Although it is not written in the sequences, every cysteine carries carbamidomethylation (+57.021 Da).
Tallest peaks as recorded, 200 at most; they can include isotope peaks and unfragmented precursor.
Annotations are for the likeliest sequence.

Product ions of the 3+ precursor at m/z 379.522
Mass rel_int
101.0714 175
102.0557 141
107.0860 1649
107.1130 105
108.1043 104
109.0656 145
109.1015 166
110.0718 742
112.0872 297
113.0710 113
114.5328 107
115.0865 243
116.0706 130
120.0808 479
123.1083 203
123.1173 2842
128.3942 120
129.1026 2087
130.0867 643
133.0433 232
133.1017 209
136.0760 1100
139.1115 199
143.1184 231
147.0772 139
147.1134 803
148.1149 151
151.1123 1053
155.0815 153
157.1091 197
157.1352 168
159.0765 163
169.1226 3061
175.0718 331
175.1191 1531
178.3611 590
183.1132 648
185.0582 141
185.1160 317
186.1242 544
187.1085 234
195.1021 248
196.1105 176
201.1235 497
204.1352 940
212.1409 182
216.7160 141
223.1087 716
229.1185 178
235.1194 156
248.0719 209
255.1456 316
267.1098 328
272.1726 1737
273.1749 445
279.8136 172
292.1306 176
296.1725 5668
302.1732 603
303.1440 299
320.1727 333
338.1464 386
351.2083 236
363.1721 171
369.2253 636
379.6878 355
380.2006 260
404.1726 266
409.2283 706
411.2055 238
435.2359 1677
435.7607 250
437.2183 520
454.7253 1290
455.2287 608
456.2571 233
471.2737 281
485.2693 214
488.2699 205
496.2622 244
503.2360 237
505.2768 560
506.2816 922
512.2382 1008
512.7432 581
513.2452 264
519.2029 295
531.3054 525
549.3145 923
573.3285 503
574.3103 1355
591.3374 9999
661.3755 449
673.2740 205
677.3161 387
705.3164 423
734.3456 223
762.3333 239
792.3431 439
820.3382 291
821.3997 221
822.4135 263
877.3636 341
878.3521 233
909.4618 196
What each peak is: 147.1134 [y1 +K] | 204.1352 [y2 +G] | 351.2083 [y3 +F] | 505.2768 [y5 +PG] | 661.3755 [y6 +R] | 821.3997 [y7 +C] | 411.2055 [y7(2+)] | 454.7253 [y8(2+) +S] | 512.2382 [y9(2+) +D] | 229.1185 [b2 +LD] | 129.1026 [y1-18] | 130.0867 [y1-17] | 186.1242 [y2-18] | 187.1085 [y2-17] | 503.2360 [y9-18(2+)] | 201.1235 [a2] | 112.0872 [R-17 immonium] | 120.0808 [F immonium] | 133.0433 [C(cam) immonium] | 148.1149 [y1 M+1] | 455.2287 [y8(2+) M+1] | 512.7432 [y9(2+) M+1] | 513.2452 [y9(2+) M+2]
Best match: LDSCRPGFGK [0.90]
Modifications: only the fixed ones; Formula: C48H77N15O15S; Calculated mass: 1135.5444 Da; Intensity explained: 19%; Bonds covered: 8 of 9; Source protein: Zona pellucida-binding protein 2 (ZPBP2, Q6X784); Protein positions: 275-284; Observed mass: 1135.544 Da

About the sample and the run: The sample derives from Homo sapiens. Conditions of this sample: material: sperm; extract: acid-extracted protamines, gel bands of protamine 1 and 2. Enzyme: trypsin. Instrument for these spectra: Orbitrap Fusion Lumos.